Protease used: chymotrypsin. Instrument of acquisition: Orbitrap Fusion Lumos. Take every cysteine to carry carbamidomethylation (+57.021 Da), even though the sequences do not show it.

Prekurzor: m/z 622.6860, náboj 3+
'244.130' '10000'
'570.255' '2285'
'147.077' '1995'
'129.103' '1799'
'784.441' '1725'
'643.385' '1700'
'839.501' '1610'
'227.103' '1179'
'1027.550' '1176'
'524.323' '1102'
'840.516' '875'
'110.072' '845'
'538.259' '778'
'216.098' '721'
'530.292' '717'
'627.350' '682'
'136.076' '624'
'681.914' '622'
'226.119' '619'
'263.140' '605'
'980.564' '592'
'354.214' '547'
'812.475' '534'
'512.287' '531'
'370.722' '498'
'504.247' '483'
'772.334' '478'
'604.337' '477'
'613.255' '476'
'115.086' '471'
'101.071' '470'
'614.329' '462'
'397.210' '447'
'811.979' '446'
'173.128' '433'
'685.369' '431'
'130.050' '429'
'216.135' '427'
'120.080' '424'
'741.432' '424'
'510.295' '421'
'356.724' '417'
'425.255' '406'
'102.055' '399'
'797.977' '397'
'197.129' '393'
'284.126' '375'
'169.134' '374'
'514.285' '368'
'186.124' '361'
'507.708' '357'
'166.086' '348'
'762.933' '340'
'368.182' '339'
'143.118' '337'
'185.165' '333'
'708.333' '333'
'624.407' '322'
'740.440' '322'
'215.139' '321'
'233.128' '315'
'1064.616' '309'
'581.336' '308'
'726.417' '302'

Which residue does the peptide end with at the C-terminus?
Residue: glutamine (Q).

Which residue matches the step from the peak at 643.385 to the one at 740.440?
Measured gap 97.055 versus residue mass 97.053: a match to proline (P).

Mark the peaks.
y(2) 244.130
y(1) 147.077
b(6) 643.385
b(8) 839.501
y(2)-NH3 227.103
y(9) 1027.550
int. PQKAV 524.323
b(2) 216.098
b(5) 530.292
imm(Y) 136.076
b(13) 2+ 681.914
y(2)-H2O 226.119
int. PQK 354.214
b(15) 2+ isotope 812.475
b(5)-H2O 512.287
b(7) 2+ 370.722
y(4) 504.247
imm(Q) 101.071
b(15) 2+ 811.979
y(1)-NH3 130.050
int. SK 216.135
int. PQKA 425.255
int. PV 197.129
int. PV-CO 169.134
y(9) 2+ 514.285
b(7) 740.440
b(10) 1064.616

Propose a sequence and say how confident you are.
* SQSKVLPVPQKAVPYPQ: 0.99